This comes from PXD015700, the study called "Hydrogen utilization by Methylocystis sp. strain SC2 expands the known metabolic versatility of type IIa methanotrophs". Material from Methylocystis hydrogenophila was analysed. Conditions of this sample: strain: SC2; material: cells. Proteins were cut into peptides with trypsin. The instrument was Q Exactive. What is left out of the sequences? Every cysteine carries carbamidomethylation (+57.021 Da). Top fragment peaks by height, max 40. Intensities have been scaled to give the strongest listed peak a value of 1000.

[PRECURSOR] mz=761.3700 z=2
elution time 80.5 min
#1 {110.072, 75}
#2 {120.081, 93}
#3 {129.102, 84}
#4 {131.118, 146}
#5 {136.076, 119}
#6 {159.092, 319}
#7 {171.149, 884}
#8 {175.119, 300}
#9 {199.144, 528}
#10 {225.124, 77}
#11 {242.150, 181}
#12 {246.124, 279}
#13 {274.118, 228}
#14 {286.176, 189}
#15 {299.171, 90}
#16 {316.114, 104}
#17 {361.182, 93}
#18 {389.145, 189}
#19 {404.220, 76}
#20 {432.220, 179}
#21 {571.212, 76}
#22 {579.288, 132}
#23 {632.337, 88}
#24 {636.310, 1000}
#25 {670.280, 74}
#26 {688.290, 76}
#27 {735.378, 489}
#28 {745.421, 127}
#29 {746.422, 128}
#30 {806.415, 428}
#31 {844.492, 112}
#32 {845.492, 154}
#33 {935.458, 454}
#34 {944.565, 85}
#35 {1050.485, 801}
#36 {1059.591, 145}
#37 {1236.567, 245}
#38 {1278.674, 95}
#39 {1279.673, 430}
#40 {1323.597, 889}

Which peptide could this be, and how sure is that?
VVSWDEAVGFAADR - 99%

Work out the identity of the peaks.
F immonium at 120.081 | W immonium at 159.092 | a2 at 171.149 | y1 at 175.119 | b2 at 199.144 | int. SW-28 at 246.124 | int. SW at 274.118 | b3 at 286.176 | int. DEA at 316.114 | y3 at 361.182 | int. SWD at 389.145 | y4 at 432.220 | y5 at 579.288 | y6 at 636.310 | y7 at 735.378 | y8 at 806.415 | y9 at 935.458 | y10 at 1050.485 | y11 at 1236.567 | y12 at 1323.597